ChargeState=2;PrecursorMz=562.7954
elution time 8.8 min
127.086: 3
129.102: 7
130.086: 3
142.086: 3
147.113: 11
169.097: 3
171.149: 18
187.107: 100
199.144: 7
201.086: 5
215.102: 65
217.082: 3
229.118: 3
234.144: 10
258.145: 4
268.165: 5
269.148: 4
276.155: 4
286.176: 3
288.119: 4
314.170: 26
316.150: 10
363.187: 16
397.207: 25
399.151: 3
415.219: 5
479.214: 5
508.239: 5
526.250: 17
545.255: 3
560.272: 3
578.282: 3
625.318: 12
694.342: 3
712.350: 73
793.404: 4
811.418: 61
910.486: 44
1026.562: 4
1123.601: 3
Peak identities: 129.10 -> y1-H2O, 130.09 -> y1-NH3, 147.11 -> y1, 171.15 -> int(VV-CO), 187.11 -> a2, 199.14 -> int(VV), 215.10 -> b2, 229.12 -> int(VE), 234.14 -> y2, 286.18 -> a3, 314.17 -> b3, 316.15 -> int(SVE), 397.21 -> y3, 415.22 -> int(VSVE), 479.21 -> int(SVEY), 508.24 -> y4-H2O, 526.25 -> y4, 625.32 -> y5, 694.34 -> y6-H2O, 712.35 -> y6, 793.40 -> y7-H2O, 811.42 -> y7, 910.49 -> y8
Candidate: DVVVSVEYSK (prob. 0.99)
Modified residues: none
Calculated monoisotopic mass: 1123.5761 Da
Precursor error: +0.1 ppm
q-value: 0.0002

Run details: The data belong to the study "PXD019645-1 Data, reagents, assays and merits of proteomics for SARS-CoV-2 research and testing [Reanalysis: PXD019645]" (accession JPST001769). Digestion enzyme: trypsin. Run on Orbitrap Fusion Lumos.